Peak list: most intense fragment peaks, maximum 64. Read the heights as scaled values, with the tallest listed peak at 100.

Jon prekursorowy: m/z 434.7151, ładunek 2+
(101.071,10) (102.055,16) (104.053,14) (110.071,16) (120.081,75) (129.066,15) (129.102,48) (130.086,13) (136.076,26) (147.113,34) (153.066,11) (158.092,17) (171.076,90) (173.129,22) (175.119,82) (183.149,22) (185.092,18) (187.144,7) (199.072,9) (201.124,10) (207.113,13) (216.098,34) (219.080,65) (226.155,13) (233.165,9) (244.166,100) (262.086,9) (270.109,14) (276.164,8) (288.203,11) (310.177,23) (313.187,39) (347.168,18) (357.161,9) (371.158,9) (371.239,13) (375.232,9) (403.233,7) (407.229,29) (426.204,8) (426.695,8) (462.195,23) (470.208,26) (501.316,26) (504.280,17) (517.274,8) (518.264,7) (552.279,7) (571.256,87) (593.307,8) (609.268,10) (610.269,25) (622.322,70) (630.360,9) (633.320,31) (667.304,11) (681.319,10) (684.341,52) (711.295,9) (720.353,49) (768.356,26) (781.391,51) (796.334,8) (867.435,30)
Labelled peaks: y4 (571.26) | y5 (684.34) | y6 (781.39) | y1-H2O (129.10) | y1 (147.11) | immonium Y (136.08) | y3 (470.21) | y2 (310.18) | b2 (185.09) | y1-NH3 (130.09) | precursor-NH3²⁺ (426.20)
First choice: SPITC[Carbamidomethyl]YK
Confidence in the match: very strong
Lower-ranked matches: none close
PTMs: carbamidomethylation on C5 | Chemical formula: C38H61N9O12S | Mass error: -0.5 ppm | Backbone bonds with an ion: 6 of 6 | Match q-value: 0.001 | From protein: Uncharacterized protein (g.12532, A0A1B6H348) | Position in protein: 99-105 | Residues whose order the peaks leave open: none

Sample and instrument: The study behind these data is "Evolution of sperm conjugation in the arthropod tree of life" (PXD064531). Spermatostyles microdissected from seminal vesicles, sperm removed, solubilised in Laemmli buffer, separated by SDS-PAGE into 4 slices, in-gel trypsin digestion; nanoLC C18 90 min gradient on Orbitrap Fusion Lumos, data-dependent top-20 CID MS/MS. Experimental condition: organism: Cuerna striata; material: spermatostyles (pooled from several males); extract: SDS-PAGE gel slice, in-gel tryptic digest; fraction: gel slice 2. Digest: trypsin. The mass spectrometer was Orbitrap Fusion Lumos.